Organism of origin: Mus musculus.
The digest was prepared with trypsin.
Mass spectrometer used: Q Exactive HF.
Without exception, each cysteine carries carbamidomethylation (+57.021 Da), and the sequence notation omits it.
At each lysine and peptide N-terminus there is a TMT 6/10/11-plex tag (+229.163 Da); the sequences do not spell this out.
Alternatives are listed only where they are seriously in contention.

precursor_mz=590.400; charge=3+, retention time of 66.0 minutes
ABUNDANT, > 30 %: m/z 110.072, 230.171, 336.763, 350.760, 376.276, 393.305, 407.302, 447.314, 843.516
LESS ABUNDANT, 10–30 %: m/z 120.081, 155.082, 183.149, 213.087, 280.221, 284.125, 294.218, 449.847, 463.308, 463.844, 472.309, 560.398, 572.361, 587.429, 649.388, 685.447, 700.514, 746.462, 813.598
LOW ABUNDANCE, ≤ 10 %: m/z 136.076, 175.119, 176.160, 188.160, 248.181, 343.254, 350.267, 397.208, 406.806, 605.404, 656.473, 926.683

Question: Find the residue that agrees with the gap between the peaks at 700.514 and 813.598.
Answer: They sit 113.084 apart, and that matches leucine or isoleucine (L/I) (residue mass 113.084).

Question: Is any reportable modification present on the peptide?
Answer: The answer is no.

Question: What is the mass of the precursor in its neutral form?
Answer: 1768.178 Da, the result of (m/z minus 1.00728) times 3.

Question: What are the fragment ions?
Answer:
- y1, 376.276
- y6, 843.516
- b1, 587.429
- b1^2, 294.218
- b2, 700.514
- b2^2, 350.760
- b3, 813.598
- b3^2, 407.302
- b4, 926.683
- b4^2, 463.844
- intact tag, 230.171

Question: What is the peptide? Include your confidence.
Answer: KILLLEAGPK
Match confidence: strong, 95%
Lower-ranked matches: none

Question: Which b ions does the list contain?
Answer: b1, b2, b3 and b4.

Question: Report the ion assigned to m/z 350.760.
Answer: m/z 350.760 is identified as b2^2, representing the first 2 residues (KI), charge 2+.

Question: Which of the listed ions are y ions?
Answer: y1 and y6.

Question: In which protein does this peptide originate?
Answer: Ubiquinone biosynthesis monooxygenase COQ6, mitochondrial (Coq6, Q8R1S0), residues 72 to 81.